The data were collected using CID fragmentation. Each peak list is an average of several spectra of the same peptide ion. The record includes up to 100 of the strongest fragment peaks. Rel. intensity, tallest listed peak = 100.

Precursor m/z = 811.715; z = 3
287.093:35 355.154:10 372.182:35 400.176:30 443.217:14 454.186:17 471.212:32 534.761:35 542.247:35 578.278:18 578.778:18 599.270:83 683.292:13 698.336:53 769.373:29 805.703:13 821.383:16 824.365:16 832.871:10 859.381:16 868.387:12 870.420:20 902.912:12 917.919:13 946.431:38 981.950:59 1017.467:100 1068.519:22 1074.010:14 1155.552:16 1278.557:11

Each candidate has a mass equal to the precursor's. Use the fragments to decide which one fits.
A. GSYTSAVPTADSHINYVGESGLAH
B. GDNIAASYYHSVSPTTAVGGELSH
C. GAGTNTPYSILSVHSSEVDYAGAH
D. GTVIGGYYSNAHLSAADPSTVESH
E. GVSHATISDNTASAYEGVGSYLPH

The answer is B. Matched fragment ions of the b and y series: 2 for A, 23 for B, 3 for C, 2 for D and 2 for E.

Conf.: 99%
Fragment ions:
y6 599.270
y7 698.336
y8 769.373
y9 870.420
y11 1068.519
y11^2 534.761
y12 1155.552
y12^2 578.278
y16^2 821.383
y17^2 902.912
y19^2 981.950
y20^2 1017.467
y21^2 1074.010
b3 287.093
b4 400.176
b5 471.212
b6 542.247
b12 1278.557
b13^2 683.292
b16^2 832.871
b17^2 868.387
b18^2 917.919
b19^2 946.431
b5-NH3 454.186
b16-NH3^2 824.365
b17-H2O^2 859.381
a4 372.182
a5 443.217
precursor-H2O^3 805.703
y12^2 iso1 578.778